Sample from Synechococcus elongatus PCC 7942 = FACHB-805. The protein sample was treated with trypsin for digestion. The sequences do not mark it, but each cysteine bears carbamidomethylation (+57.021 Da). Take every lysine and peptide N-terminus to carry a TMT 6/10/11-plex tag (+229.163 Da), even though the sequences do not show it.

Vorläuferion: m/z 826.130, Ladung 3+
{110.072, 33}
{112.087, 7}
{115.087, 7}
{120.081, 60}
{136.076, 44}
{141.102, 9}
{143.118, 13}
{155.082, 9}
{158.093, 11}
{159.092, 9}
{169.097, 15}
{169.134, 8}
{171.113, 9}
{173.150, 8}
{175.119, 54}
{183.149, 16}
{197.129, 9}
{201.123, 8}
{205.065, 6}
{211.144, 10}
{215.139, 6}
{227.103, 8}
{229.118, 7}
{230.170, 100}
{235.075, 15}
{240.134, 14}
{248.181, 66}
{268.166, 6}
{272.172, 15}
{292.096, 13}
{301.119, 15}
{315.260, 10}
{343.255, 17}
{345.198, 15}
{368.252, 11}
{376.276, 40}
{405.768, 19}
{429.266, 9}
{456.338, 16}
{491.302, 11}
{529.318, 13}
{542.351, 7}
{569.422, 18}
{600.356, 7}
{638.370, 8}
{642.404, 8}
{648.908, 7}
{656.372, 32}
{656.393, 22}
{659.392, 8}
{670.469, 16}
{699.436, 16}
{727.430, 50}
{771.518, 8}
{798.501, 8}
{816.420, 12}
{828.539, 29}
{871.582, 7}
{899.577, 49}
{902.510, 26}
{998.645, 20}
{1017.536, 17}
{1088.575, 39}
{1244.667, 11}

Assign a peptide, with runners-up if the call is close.
LLLTTGAVSM(ox)GVADFVPAALER
Est. probability: 0.99
Other possibilities: none

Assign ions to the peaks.
| m/z | ion |
|---|---|
| 230.170 | cleaved tag |
| 120.081 | imm(F) |
| 175.119 | y1 |
| 899.577 | b7 |
| 1088.575 | y10 |
| 656.372 | y6 |
| 828.539 | b6 |
| 902.510 | y8 |
| 998.645 | b8 |
| 569.422 | b3 |
| 343.255 | b1 |
| 1017.536 | y9 |
| 456.338 | b2 |
| 670.469 | b4 |
| 240.134 | int. PAA |
| 292.096 | int. SM(ox)G |
| 1244.667 | y12 |
| 158.093 | y1-NH3 |
| 315.260 | a1 |
| 771.518 | b5 |
| 871.582 | a7 |
| 112.087 | imm(R-NH3) |
| 268.166 | int. VPA |

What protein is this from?
Molybdopterin molybdenumtransferase (moeA, Q56207), residues 250 to 271 (not unique: other genes encoding it, 1).

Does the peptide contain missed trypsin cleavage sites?
None.